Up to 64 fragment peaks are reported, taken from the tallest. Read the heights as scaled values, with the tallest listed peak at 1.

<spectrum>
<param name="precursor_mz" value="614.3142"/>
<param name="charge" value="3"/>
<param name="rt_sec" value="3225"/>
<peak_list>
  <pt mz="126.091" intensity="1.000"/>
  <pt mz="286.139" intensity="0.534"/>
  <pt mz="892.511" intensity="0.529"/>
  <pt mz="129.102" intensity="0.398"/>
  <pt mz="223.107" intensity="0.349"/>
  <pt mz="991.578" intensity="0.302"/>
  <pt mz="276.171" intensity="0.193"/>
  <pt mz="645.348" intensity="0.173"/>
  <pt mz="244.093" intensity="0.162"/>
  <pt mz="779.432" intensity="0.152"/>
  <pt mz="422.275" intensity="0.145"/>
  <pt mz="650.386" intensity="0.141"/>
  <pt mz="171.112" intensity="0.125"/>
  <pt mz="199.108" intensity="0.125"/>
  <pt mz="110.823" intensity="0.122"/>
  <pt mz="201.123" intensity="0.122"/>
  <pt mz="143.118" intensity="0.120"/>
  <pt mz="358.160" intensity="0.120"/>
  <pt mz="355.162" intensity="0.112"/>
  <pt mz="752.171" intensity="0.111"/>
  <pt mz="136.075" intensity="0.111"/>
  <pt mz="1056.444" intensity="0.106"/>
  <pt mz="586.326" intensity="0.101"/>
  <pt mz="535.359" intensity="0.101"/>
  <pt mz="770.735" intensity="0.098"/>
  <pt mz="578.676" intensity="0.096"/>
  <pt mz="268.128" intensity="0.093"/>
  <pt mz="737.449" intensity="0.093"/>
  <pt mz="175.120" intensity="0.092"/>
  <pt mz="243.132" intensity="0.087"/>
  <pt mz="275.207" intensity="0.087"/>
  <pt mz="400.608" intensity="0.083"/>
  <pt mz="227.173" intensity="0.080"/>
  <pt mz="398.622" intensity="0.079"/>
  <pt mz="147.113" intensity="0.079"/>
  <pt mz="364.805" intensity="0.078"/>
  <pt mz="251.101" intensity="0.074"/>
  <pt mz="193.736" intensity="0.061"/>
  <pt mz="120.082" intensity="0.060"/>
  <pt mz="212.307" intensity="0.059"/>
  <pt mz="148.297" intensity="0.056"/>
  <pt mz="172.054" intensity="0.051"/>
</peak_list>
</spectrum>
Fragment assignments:
m/z 286.139: b2
m/z 892.511: y7
m/z 129.102: y1-H2O
m/z 991.578: y8
m/z 779.432: y6
m/z 422.275: y3
m/z 650.386: y5
m/z 358.160: internal LED
m/z 355.162: b3-H2O
m/z 136.075: immonium Y
m/z 535.359: y4
m/z 268.128: b2-H2O
m/z 275.207: y2
m/z 147.113: y1
m/z 120.082: immonium F
Candidate: (ac)-DKSYQDAVLEDIFKK
Confidence in the match: 99%
Alternative assignments: none found
Precursor error: -2.5 ppm | Bond coverage: 9 of 14 | Organism: Homo sapiens | Measured neutral mass: 1839.921 Da | Order taken from the database: D1-K2, S3-A7

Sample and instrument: Taxonomy: Homo sapiens. Peptides were generated by digestion with trypsin. The data were collected using HCD fragmentation.